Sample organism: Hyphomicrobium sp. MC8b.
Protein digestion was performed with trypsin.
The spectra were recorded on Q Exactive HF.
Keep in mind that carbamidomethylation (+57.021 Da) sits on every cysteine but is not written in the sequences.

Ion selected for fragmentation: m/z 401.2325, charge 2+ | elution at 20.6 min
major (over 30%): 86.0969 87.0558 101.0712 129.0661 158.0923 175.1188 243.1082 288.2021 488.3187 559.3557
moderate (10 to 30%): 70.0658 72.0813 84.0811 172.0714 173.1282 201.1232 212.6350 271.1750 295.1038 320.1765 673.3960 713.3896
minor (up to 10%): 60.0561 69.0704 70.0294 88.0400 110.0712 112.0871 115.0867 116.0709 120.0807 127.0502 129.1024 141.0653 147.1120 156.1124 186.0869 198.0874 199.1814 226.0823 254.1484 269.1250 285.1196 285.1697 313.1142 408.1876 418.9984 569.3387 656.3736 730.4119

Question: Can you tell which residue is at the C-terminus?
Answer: R, that is, arginine.

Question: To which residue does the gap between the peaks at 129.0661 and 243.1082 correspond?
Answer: The match is asparagine (N): gap 114.0421, residue mass 114.0429.

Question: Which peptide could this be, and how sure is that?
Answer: AGNASILR, almost certain, 99%

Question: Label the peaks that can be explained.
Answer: [(175.1188, "y1"), (488.3187, "y4"), (87.0558, "immonium N"), (86.0969, "immonium L/I"), (559.3557, "y5"), (129.0661, "b2"), (158.0923, "y1-NH3"), (243.1082, "b3"), (101.0712, "a2"), (288.2021, "y2"), (271.1750, "y2-NH3"), (172.0714, "internal-GN"), (673.3960, "y6"), (713.3896, "y7-NH3"), (173.1282, "internal-SI-CO"), (201.1232, "internal-SI"), (186.0869, "internal-NA"), (226.0823, "b3-NH3"), (112.0871, "immonium R-NH3"), (656.3736, "y6-NH3")]

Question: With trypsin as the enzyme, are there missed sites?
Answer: The peptide contains none.

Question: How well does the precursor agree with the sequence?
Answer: 0.0 ppm, based on a calculated m/z of 401.2325.

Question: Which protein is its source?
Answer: Gamma-glutamyl phosphate reductase (proA, A0A1I7MTP2, Hyphomicrobium facile), residues 149 to 156.

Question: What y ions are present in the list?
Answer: y1, y2, y4, y5 and y6.